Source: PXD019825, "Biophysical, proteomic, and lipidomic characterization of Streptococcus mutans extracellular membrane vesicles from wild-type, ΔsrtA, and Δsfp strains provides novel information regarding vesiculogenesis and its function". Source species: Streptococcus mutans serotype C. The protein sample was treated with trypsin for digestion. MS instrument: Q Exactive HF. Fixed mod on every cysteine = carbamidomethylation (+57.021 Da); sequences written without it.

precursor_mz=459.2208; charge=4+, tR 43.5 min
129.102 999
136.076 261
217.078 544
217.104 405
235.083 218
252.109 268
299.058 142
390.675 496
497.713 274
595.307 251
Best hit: NHLYHDMTNLPSYTK (60%)
Observed mass: 1832.854 Da
Peak assignments: 129.102 y1-H2O; 136.076 Imm-Y; 235.083 b2-NH3; 252.109 b2; 390.675 b6++; 497.713 b8-H2O++; 595.307 y5